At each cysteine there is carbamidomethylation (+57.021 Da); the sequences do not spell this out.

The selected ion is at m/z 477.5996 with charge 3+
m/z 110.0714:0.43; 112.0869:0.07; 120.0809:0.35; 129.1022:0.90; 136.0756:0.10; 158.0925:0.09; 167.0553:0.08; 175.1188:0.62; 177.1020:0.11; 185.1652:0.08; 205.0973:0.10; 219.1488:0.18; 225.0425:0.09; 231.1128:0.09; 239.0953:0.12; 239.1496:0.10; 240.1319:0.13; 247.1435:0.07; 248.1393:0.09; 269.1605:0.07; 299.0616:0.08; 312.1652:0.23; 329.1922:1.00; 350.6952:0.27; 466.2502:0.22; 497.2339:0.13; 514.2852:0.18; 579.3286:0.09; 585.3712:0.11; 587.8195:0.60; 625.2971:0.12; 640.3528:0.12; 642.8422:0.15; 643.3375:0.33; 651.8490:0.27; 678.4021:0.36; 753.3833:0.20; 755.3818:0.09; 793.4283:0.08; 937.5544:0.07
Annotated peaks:
175.1188 y(1)
329.1922 y(3)
466.2502 y(4)
579.3286 y(5)
678.4021 y(6)
514.2852 y(9)^2
587.8195 y(10)^2
651.8490 y(11)^2
753.3833 b(6)
158.0925 y(1)-17
312.1652 y(3)-17
642.8422 y(11)-18^2
643.3375 y(11)-17^2
239.1496 b(2)-18
240.1319 b(2)-17
120.0809 b(2)-18^2
219.1488 internal FV-28
247.1435 internal FV
497.2339 internal FVID(na)
110.0714 imm(H)
112.0869 imm(R-17)
Proposed sequence: KQFVIDVLHPGR plus a sodium ion in place of a proton (+21.982 Da), site not determined (90%)

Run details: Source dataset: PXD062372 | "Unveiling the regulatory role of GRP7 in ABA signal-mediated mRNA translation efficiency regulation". The sample was sourced from Arabidopsis thaliana. The sample: material: seedlings, 3 days old; strain: Col-0; genotype: pACTIN2::FLAG-eL18y transgenic; extract: anti-FLAG immunoprecipitate; method: in-gel digest, nanoLC-MS/MS Q Exactive. Digest: trypsin. Fragmentation: HCD.